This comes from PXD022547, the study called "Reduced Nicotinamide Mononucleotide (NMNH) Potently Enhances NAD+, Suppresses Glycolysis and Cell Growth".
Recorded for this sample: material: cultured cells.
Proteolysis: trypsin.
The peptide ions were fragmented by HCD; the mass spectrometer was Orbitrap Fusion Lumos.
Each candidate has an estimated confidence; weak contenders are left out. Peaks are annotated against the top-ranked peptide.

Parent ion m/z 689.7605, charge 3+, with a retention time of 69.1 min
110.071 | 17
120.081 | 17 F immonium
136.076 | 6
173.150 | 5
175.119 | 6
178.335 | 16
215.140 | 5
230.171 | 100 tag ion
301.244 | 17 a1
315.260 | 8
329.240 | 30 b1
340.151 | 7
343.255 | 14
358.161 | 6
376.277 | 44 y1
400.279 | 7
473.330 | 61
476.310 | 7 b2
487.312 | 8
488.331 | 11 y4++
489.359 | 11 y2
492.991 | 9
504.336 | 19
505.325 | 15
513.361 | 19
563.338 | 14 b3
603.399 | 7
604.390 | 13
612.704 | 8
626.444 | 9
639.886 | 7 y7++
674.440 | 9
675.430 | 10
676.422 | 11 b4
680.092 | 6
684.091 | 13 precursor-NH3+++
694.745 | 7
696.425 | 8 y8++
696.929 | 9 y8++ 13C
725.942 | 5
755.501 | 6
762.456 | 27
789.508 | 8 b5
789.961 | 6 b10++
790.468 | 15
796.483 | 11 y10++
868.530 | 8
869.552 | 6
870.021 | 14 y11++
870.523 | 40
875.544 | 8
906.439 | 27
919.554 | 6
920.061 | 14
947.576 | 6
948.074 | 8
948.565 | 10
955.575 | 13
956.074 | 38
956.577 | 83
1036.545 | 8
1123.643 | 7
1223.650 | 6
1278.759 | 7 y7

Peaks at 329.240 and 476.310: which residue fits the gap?
The match is phenylalanine (F): gap 147.070, residue mass 147.068.

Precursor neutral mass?
Subtract 1.00728 from the m/z and multiply the result by 3: 2066.260 Da.

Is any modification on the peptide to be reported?
Yes, this peptide carries a TMT 6/10/11-plex tag on the N-terminus, a TMT 6/10/11-plex tag on K9 and a TMT 6/10/11-plex tag on K12.

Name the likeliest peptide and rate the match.
[+229.1629]-VFSIISSEK[+229.1629]ELK[+229.1629] [0.99]

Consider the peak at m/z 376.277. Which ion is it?
m/z 376.277 is labelled y1, which refers to the last residue (K), charge 1+.